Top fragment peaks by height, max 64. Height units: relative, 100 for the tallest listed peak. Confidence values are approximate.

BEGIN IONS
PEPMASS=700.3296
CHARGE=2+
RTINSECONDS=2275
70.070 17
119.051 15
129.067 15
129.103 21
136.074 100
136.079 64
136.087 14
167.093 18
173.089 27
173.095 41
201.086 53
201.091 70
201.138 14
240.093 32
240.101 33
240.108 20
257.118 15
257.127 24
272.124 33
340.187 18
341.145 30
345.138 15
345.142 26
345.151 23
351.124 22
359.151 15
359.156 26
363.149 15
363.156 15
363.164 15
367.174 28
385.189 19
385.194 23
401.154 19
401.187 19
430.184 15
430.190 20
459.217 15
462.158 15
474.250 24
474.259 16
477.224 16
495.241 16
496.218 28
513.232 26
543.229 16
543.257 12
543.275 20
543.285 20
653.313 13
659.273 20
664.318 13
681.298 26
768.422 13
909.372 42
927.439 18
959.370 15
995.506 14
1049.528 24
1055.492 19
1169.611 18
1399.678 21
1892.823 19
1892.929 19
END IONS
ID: AEASALQQQQYY
Estimated confidence: 99%
Close rivals: n/a
Calculated monoisotopic mass: 1398.6416 Da
Mass error: +2.2 ppm
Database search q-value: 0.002
Residues the ladder does not order: A1-E2
Peak assignments: 136.07 -> Imm-Y, 201.09 -> b2, 173.10 -> a2, 272.12 -> b3, 341.15 -> b4-H2O, 359.16 -> b4, 345.14 -> y2, 543.28 -> b6, 430.19 -> b5, 1055.49 -> b10, 927.44 -> b9, 653.31 -> b7-H2O

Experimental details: The sample is from Homo sapiens. Proteolytic digestion was not part of the sample preparation. Instrument of acquisition: TripleTOF 5600.